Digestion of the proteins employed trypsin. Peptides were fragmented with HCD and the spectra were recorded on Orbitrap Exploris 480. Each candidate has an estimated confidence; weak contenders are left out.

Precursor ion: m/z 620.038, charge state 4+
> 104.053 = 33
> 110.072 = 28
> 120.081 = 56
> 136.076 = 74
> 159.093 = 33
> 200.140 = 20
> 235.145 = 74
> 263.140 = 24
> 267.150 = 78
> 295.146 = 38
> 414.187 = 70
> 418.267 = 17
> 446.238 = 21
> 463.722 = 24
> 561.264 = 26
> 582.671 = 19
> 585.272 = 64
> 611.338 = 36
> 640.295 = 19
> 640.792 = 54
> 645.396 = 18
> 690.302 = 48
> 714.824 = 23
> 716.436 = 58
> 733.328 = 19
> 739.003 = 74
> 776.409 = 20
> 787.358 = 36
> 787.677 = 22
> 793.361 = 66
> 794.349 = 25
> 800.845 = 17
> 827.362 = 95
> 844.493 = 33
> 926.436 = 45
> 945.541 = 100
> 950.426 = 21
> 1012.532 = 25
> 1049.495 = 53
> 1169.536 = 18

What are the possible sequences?
VYVREETGDMQGWVHEDEAAR - 0.99

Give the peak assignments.
827.36 -> y7, 235.15 -> a2, 136.08 -> immonium Y, 739.00 -> y19+++, 414.19 -> y7++, 793.36 -> y20+++, 585.27 -> y10++, 640.79 -> y11-NH3++, 1049.50 -> b9, 690.30 -> y6, 926.44 -> y8, 104.05 -> immonium M, 159.09 -> immonium W, 110.07 -> immonium H, 561.26 -> y5, 263.14 -> b2, 463.72 -> y8++, 714.82 -> y12++, 446.24 -> y4, 950.43 -> b16-NH3++, 640.30 -> y11-H2O++, 1169.54 -> y10, 800.85 -> y14++
Likely also present: FFTQAQVTAVK (2+), giving 295.15 -> b2, 418.27 -> y4, 645.40 -> y6, 716.44 -> y7, 844.49 -> y8, 945.54 -> y9